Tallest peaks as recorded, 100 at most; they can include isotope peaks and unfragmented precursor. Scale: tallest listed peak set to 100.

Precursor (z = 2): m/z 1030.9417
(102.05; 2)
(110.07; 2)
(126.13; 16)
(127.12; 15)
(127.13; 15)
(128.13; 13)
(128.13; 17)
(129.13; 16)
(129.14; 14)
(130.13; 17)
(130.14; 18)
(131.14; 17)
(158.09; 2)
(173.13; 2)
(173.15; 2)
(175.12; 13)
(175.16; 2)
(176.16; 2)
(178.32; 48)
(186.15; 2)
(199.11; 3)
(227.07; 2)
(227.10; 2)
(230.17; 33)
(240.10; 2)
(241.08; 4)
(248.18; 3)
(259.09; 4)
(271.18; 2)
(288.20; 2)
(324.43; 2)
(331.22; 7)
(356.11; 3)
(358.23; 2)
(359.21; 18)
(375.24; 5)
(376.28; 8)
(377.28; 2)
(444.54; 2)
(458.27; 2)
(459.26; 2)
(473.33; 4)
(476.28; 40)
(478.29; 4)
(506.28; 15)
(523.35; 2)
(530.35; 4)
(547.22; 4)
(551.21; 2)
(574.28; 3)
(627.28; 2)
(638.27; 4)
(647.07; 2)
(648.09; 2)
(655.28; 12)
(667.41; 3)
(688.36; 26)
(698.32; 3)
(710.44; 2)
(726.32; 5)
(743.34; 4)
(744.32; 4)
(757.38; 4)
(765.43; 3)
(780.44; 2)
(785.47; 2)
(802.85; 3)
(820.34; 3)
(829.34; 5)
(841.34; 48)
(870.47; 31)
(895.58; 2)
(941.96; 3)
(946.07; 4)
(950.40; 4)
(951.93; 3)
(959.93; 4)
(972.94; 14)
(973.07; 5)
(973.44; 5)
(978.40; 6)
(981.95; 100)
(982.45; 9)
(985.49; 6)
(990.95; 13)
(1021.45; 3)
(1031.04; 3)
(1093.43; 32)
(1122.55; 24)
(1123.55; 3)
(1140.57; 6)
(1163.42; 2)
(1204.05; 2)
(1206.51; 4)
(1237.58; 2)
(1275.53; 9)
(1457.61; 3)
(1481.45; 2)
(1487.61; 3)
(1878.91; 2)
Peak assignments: [(175.12, "y1+"), (288.20, "y2+"), (375.24, "y3+"), (476.28, "y4+"), (688.36, "y6+"), (359.21, "b1+"), (506.28, "b2+"), (655.28, "b3+"), (726.32, "b4+"), (841.34, "b5+"), (978.40, "b6+"), (1093.43, "b7+"), (547.22, "b7++"), (1206.51, "b8+"), (158.09, "y1-NH3+"), (271.18, "y2-NH3+"), (458.27, "y4-H2O+"), (459.26, "y4-NH3+"), (574.28, "y5-NH3+"), (757.38, "y7-H3PO4+"), (870.47, "y8-H3PO4+"), (985.49, "y9-H3PO4+"), (1122.55, "y10-H3PO4+"), (1237.58, "y11-H3PO4+"), (1457.61, "y13-H3PO4+"), (802.85, "y14-H3PO4++"), (1275.53, "b9-H3PO4+"), (638.27, "b9-H3PO4++"), (1487.61, "b11-H3PO4+"), (744.32, "b11-H3PO4++"), (331.22, "a1+"), (478.29, "a2+"), (627.28, "a3+"), (698.32, "a4+"), (950.40, "a6+"), (981.95, "parent-H3PO4++"), (102.05, "imm. E"), (110.07, "imm. H"), (230.17, "tag ion"), (126.13, "tag reporter"), (127.12, "tag reporter"), (127.13, "tag reporter"), (128.13, "tag reporter"), (128.13, "tag reporter"), (129.13, "tag reporter"), (129.14, "tag reporter"), (130.13, "tag reporter"), (130.14, "tag reporter"), (131.14, "tag reporter"), (982.45, "parent-H3PO4++ 13C"), (1123.55, "y10-H3PO4+ 13C")]
Assignment: [TMT6plex]-EFC[Methylthio]ADHDIS[Phospho]PDTSLR, probability 99%
Elemental formula: C80[13C]4H131N21[15N]O32PS2
Calculated mass: 2059.8583 Da
Mass error: +5.1 ppm
Explained intensity: 76%
Backbone bonds with an ion: 13 of 14
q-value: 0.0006
Source protein: MKIAA3013 protein (Scaf11, Q6ZPE9)
Organism: Mus musculus
Stretches of unproven order: P10-D11

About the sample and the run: The sample is from Mus musculus. Recorded for this sample: strain: C57BL/6J; material: quadriceps muscle; extract: TiO2 phosphopeptide enrichment (acetyl-lysine flow-through); sex: male; mixed groups: young, aged, aged + Corylin, pooled reference. Protein cleavage by trypsin. The instrument in this experiment was Orbitrap Fusion Lumos.